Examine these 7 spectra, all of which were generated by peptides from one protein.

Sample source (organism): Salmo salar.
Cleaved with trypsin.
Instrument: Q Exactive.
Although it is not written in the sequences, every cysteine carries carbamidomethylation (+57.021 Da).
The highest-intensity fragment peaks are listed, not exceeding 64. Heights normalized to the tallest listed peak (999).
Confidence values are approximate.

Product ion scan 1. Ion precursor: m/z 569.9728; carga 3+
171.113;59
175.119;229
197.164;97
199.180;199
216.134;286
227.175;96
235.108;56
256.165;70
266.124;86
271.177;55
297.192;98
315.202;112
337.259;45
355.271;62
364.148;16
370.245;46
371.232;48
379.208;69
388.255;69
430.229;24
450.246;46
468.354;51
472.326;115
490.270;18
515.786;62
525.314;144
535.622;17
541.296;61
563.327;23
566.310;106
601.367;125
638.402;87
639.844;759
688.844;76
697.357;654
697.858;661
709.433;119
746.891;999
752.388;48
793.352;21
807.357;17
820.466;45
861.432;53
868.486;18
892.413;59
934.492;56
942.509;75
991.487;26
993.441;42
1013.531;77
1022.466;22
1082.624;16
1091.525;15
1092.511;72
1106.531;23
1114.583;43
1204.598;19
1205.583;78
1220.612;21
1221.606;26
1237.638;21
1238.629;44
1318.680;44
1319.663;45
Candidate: SKVDFTASRDEAIIR (very high, 99%)
Ions assigned: y13++ = 746.891, y11++ = 639.844, y12++ 13C = 697.858, y12++ = 697.357, b2 = 216.134, y1 = 175.119, II-CO internal = 199.180, y5 = 601.367, y4 = 472.326, b3 = 315.202, y10++ = 566.310, b3-H2O = 297.192, II internal = 227.175, y9-NH3 = 1013.531, y12-NH3++ = 688.844, y8-NH3 = 942.509, y9++ = 515.786, y2-NH3 = 271.177, y10-NH3 = 1114.583, b4 = 430.229, KVDF internal = 490.270, DFT internal = 364.148
Looks chimeric with: KLILGDNNQALHQLK [z=3] - b3 = 355.271, y3 = 388.255, b4 = 468.354, y4 = 525.314, y5 = 638.402, y6 = 709.433, b8 = 868.486

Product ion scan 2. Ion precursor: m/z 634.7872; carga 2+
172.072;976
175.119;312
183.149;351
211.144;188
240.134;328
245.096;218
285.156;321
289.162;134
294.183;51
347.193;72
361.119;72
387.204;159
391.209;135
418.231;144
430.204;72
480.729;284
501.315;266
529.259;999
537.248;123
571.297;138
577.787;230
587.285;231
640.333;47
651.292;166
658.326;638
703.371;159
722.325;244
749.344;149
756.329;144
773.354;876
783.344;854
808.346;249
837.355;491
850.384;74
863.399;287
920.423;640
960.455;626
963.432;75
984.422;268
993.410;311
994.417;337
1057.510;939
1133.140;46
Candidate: GNLFDANTM[Oxidation]NR (very high, 99%)
Ions assigned: b2 = 172.072, y7-CH4SO = 773.354, y8-CH4SO = 920.423, y6-CH4SO = 658.326, y7 = 837.355, b3 = 285.156, y1 = 175.119, y8 = 984.422, y6 = 722.325, y5 = 651.292, y2 = 289.162, y4 = 537.248

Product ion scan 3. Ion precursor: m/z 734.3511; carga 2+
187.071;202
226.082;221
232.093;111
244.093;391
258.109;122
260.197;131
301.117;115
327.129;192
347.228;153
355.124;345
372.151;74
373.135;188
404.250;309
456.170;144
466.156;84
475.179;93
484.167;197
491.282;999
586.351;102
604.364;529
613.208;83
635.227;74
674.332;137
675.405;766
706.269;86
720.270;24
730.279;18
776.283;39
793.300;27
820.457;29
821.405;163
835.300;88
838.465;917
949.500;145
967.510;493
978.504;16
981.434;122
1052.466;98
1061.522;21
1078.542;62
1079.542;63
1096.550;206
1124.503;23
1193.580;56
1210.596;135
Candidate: AGENEEYAISGSLK (very high, 99%)
Ions assigned: y5 = 491.282, y8 = 838.465, y7 = 675.405, y6 = 604.364, y9 = 967.510, EN internal = 244.093, b4-NH3 = 355.124, y4 = 404.250, EN-H2O internal = 226.082, y10 = 1096.550, GE internal = 187.071, b5-NH3 = 484.167, ENE internal = 373.135, y3 = 347.228, y9-H2O = 949.500, y11 = 1210.596, y2 = 260.197, b3 = 258.109, SGS internal = 232.093, y6-H2O = 586.351, b6-NH3 = 613.208, b4 = 372.151, y10-H2O 13C = 1079.542, y10-H2O = 1078.542, y8-H2O = 820.457, b7 = 793.300

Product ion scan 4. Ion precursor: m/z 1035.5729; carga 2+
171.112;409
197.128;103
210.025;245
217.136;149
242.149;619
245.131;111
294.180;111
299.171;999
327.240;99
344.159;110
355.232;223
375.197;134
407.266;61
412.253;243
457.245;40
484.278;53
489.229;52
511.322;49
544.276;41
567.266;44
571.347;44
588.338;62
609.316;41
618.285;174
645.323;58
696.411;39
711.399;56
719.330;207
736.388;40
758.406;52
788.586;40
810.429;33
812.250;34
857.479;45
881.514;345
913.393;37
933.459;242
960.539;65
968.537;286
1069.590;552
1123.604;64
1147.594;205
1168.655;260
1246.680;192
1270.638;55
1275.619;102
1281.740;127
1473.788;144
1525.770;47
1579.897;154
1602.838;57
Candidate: AVALLEGGIVTLTLTNEGNGK (very high, 99%)
Ions assigned: b3 = 242.149, b2 = 171.112, y9 = 933.459, b4 = 355.232, y7 = 719.330, y11 = 1147.594, y6 = 618.285, y15 = 1473.788, y4 = 375.197, a4 = 327.240, y16 = 1602.838, b8 = 711.399

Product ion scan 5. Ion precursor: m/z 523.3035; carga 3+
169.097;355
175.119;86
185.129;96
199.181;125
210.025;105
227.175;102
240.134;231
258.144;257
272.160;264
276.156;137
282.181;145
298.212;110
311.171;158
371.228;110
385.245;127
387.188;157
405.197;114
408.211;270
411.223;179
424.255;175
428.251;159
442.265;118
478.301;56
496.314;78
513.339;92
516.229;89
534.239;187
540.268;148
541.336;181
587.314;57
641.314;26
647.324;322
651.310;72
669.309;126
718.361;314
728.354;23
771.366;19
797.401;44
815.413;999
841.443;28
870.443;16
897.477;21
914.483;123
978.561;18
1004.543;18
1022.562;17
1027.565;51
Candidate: GIVSALIVPALEEEK (very high, 99%)
Ions assigned: y7 = 815.413, PA internal = 169.097, y5 = 647.324, y6 = 718.361, y7++ = 408.211, SAL internal = 272.160, y2-H2O = 258.144, y4 = 534.239, b6 = 541.336, PALE internal = 411.223, b5 = 428.251, y3-H2O = 387.188, PALEE internal = 540.268, PAL internal = 282.181, y2 = 276.156, SALI internal = 385.245, PALEEE internal = 669.309, LI-CO internal = 199.181, y8 = 914.483, y3 = 405.197, ALI internal = 298.212, IVSA internal = 371.228, LI internal = 227.175, AL internal = 185.129, a6 = 513.339, y4-H2O = 516.229, y9 = 1027.565, y7-H2O = 797.401

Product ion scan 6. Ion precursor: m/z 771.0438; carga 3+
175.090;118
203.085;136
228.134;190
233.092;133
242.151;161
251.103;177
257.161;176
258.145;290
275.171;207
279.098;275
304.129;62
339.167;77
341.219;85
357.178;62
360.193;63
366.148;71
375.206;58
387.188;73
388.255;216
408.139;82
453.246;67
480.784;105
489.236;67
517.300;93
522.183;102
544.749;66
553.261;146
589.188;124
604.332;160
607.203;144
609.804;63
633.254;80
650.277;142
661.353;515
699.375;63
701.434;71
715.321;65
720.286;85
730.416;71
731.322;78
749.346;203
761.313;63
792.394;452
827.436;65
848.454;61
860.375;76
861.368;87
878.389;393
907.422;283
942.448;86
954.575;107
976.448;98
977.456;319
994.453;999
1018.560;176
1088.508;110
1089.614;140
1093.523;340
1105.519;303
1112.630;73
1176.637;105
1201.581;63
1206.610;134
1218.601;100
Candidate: YDENKVEVQLVSDMGSEIQK (very high, 99%)
Ions assigned: y9 = 994.453, y6 = 661.353, y7 = 792.394, b7 = 878.389, y10 = 1093.523, b8 = 977.456, b9 = 1105.519, y2-NH3 = 258.145, y8 = 907.422, b2 = 279.098, y3 = 388.255, y2 = 275.171, b6 = 749.346, VQ internal = 228.134, a2 = 251.103, y2-H2O = 257.161, QL internal = 242.151, y5 = 604.332, b9++ = 553.261, b5 = 650.277, y11 = 1206.610, b4 = 522.183, b10 = 1218.601, y9-H2O = 976.448, y4 = 517.300, b7-NH3 = 861.368, VQL internal = 341.219, b3 = 408.139, b5-NH3 = 633.254, EVQ-H2O internal = 339.167, b7-H2O = 860.375, GSEI internal = 387.188, b8++ = 489.236, b9-NH3++ = 544.749, b10-NH3 = 1201.581, b10++ = 609.804, EVQ internal = 357.178

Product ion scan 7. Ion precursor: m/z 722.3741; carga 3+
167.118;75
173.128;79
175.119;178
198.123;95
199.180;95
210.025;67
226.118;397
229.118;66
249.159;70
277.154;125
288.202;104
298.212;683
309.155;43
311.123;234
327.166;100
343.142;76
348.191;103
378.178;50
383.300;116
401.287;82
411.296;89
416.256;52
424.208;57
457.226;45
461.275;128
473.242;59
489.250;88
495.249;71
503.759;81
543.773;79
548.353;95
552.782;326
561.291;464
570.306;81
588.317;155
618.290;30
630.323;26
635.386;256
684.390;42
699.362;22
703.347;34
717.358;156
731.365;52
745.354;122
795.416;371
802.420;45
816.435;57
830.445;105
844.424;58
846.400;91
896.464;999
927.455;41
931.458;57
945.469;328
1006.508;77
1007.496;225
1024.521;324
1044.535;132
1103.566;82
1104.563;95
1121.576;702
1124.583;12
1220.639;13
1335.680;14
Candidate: VTCKVEIDVPQTCSFILR (very high, 99%)
Ions assigned: y7 = 896.464, y9 = 1121.576, y9++ = 561.291, PQ internal = 226.118, y6 = 795.416, b8 = 945.469, y9-NH3++ = 552.782, y8 = 1024.521, y5 = 635.386, y8-NH3 = 1007.496, y1 = 175.119, b6 = 717.358, b5 = 588.317, b9 = 1044.535, SFIL internal = 461.275, b7 = 830.445, y2 = 288.202, SFI internal = 348.191, PQT internal = 327.166, y4 = 548.353, PQ-CO internal = 198.123, y9-H2O 13C = 1104.563, b4 = 489.250, y3 = 401.287, y9-H2O = 1103.566, b5-H2O = 570.306, y8-H2O++ = 503.759, a2 = 173.128, y8-H2O = 1006.508, b3-H2O = 343.142, VE internal = 229.118, b8++ = 473.242, VEID internal = 457.226, PQT-H2O internal = 309.155, b8-H2O = 927.455, y11 = 1335.680, y10 = 1220.639

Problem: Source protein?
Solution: Apolipoprotein B-100 (LOC106571178, A0A1S3M854).